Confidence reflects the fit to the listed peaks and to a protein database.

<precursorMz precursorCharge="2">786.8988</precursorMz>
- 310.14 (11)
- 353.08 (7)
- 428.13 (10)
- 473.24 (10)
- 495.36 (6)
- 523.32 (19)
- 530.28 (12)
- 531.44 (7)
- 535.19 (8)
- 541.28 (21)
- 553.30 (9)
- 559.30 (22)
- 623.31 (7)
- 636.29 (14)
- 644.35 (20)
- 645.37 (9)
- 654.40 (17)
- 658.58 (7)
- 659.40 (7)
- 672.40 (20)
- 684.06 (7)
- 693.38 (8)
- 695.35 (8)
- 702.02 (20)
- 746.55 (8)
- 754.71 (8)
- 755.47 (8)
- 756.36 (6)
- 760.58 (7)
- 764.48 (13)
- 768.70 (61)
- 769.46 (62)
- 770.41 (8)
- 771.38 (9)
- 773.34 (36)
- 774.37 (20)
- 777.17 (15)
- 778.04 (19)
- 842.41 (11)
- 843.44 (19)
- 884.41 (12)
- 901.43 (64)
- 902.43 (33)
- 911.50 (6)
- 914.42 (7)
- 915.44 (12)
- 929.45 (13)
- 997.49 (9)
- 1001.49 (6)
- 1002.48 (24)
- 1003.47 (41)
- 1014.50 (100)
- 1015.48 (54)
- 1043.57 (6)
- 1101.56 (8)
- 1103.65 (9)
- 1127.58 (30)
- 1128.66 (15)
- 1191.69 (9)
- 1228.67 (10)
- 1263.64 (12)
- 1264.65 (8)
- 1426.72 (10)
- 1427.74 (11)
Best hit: GISSTIIQENGYYK (confidence 0.99)
Precursor mass error: -0.1 ppm
Explained intensity: 58%
Cleavages seen: 12 of 13
Taxon: Clostridioides difficile
Measured neutral mass: 1571.783 Da
Residues the ladder does not order: G1-I2
Annotation: 1014.50: y8 | 901.43: y7 | 1015.48: y8 M+1 | 773.34: y6 | 902.43: y7 M+1 | 1127.58: y9 | 559.30: b6 | 541.28: b6-H2O | 644.35: y5 | 774.37: y6 M+1 | 672.40: b7 | 702.02: y12++ | 778.04: p-H2O++ | 654.40: b7-H2O | 1128.66: y9 M+1 | 929.45: b9 | 530.28: y4 | 884.41: y7-NH3 | 1263.64: b12 | 310.14: y2 | 428.13: b5-H2O | 1228.67: y10 | 1426.72: b13 | 473.24: y3 | 997.49: y8-NH3 | 645.37: y5 M+1 | 1264.65: b12 M+1 | 658.58: y11++ | 911.50: b9-H2O | 1043.57: b10

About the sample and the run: organism=Clostridioides difficile 630. The digestion used trypsin. Setup: LTQ Orbitrap Velos, CID. Fragment m/z values are accurate only to about 0.5.